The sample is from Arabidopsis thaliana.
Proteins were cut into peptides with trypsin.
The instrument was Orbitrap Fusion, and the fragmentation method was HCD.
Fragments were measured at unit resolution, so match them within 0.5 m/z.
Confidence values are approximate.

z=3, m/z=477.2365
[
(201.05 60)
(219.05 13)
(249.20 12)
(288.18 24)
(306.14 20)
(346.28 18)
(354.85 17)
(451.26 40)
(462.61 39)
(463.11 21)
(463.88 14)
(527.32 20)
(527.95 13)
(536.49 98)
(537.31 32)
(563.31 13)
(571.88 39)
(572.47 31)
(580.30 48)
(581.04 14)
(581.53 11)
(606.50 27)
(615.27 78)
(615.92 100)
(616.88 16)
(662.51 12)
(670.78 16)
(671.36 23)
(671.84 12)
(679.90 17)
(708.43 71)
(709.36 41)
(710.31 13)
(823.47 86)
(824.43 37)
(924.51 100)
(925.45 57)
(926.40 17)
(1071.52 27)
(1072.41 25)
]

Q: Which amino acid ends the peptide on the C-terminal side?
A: Arginine [R].

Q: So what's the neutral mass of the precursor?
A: Take the m/z, subtract 1.00728, multiply what remains by 3, and you get 1428.688 Da.

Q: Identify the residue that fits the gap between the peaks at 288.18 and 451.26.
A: A gap of 163.08 fits tyrosine (Y), residue mass 163.06.

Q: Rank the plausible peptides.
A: AESAFTDKEYLR (prob. 99%)

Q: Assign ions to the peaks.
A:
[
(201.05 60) [b2]
(219.05 13) [unknown]
(249.20 12) [unknown]
(288.18 24) [y2]
(306.14 20) [unknown]
(346.28 18) [unknown]
(354.85 17) [y5++]
(451.26 40) [y3]
(462.61 39) [y7++]
(463.11 21) [unknown]
(463.88 14) [unknown]
(527.32 20) [y8-H2O++]
(527.95 13) [unknown]
(536.49 98) [y8++]
(537.31 32) [unknown]
(563.31 13) [unknown]
(571.88 39) [b10++ or y9++]
(572.47 31) [unknown]
(580.30 48) [y4]
(581.04 14) [unknown]
(581.53 11) [unknown]
(606.50 27) [y10-H2O++]
(615.27 78) [y10++]
(615.92 100) [unknown]
(616.88 16) [unknown]
(662.51 12) [unknown]
(670.78 16) [y11-H2O++]
(671.36 23) [unknown]
(671.84 12) [unknown]
(679.90 17) [y11++]
(708.43 71) [y5]
(709.36 41) [y5 isotope]
(710.31 13) [unknown]
(823.47 86) [y6]
(824.43 37) [y6 isotope]
(924.51 100) [y7]
(925.45 57) [y7 isotope]
(926.40 17) [unknown]
(1071.52 27) [y8]
(1072.41 25) [unknown]
]

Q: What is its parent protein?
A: Vacuolar sorting protein 18 (VPS18, F4IDS7), residues 398 to 409; the same sequence is also encoded elsewhere (other genes: 3).